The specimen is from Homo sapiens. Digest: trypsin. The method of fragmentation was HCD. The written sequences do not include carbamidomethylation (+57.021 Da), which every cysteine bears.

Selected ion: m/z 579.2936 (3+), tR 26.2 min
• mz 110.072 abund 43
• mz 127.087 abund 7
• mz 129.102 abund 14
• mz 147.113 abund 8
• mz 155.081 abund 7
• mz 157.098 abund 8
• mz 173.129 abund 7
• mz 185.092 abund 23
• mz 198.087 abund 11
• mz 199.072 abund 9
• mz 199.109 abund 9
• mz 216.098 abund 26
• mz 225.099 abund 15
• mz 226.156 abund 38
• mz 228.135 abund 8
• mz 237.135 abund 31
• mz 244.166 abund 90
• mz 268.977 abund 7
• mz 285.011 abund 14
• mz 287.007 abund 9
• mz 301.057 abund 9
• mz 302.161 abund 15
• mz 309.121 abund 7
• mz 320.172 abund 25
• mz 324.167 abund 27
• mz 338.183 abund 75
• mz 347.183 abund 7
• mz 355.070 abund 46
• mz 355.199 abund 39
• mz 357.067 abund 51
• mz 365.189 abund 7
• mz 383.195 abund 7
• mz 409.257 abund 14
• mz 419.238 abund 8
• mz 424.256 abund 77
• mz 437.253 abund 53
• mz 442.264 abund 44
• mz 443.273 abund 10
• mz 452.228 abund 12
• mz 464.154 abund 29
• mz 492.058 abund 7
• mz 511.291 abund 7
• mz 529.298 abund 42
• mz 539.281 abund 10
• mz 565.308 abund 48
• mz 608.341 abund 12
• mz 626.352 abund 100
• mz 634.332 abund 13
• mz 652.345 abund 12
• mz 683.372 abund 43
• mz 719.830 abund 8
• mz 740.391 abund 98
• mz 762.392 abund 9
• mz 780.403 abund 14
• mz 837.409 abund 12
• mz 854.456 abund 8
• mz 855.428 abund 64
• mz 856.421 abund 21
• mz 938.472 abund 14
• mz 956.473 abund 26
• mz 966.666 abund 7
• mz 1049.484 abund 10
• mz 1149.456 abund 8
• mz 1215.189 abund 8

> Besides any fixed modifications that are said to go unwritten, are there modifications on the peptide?
Yes. Modification entry: deamidation on N9.

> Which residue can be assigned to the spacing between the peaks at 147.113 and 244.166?
Gap: 97.053 | Match: proline (P) | Residue mass: 97.053

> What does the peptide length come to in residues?
17 amino acid residues.

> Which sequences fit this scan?
1. LSHVQSQTN(deam)GGPSPTPK (prob. 99%)

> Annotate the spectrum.
147.113 is y1, 244.166 is y2, 442.264 is y4, 529.298 is y5, 626.352 is y6, 683.372 is y7, 740.391 is y8, 855.428 is y9, 956.473 is y10, 338.183 is b3, 437.253 is b4, 565.308 is b5, 652.345 is b6, 780.403 is b7, 129.102 is y1-H2O, 226.156 is y2-H2O, 424.256 is y4-H2O, 511.291 is y5-H2O, 608.341 is y6-H2O, 837.409 is y9-H2O, 938.472 is y10-H2O, 320.172 is b3-H2O, 419.238 is b4-H2O, 634.332 is b6-H2O, 762.392 is b7-H2O, 173.129 is a2, 409.257 is a4, 127.087 is internal-GP-CO, 155.081 is internal-GP, 157.098 is internal-PS-CO, 185.092 is internal-PS, 198.087 is internal-QS-H2O, 199.109 is internal-PT, 216.098 is internal-QS, 225.099 is internal-SH, 228.135 is internal-VQ, 237.135 is internal-HV, 324.167 is internal-SHV, 383.195 is internal-PSPT, 452.228 is internal-SHVQ, 110.072 is Imm-H

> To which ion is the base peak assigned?
That's y6 at m/z 626.352, in other words the last 6 residues (PSPTPK), charge 1+.

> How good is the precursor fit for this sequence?
The m/z calculates to 579.2918, so the error is +3.0 ppm.